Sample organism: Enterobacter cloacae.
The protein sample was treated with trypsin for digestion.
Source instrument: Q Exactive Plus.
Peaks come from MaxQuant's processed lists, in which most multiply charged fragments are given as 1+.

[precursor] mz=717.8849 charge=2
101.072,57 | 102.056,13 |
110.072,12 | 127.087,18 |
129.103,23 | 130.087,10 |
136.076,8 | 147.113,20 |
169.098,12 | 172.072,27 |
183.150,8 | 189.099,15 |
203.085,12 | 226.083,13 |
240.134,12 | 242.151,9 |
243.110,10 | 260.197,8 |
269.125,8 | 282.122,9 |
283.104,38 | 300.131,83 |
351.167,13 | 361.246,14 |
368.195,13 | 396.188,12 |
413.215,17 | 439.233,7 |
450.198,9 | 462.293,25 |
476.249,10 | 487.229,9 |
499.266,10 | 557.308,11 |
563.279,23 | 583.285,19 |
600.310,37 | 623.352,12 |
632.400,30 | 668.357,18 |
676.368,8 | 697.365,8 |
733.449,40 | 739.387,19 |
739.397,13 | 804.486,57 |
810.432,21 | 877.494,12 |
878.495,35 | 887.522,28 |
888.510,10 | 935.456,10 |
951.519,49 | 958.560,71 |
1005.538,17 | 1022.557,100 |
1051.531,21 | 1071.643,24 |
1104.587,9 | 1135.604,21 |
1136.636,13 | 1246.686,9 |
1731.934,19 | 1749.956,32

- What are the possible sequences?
  - GNQLAM[+15.9949]ATGLTTLK, 99%

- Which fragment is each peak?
  1022.56 -> y10, 300.13 -> b3, 958.56 -> y10-CH4SO, 804.49 -> y8, 101.07 -> immonium Q, 951.52 -> y9, 733.45 -> y7, 283.10 -> b3-NH3, 632.40 -> y6, 887.52 -> y9-CH4SO, 172.07 -> b2, 462.29 -> y4, 1071.64 -> y11-CH4SO, 129.10 -> y1-H2O, 147.11 -> y1, 413.22 -> b4, 1005.54 -> y10-NH3, 361.25 -> y3, 623.35 -> y12-H2O^2, 396.19 -> b4-NH3, 243.11 -> int(NQ), 130.09 -> y1-NH3, 282.12 -> b3-H2O, 242.15 -> int(QL), 260.20 -> y2

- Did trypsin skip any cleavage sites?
  Count: 0.

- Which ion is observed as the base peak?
  Ion: y10. m/z: 1022.557. Corresponds to the last 10 residues (AMATGLTTLK), charge 1+.

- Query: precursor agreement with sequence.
  The computed m/z is 717.8847; the error is therefore +0.3 ppm.

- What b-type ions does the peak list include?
  b2, b3 and b4.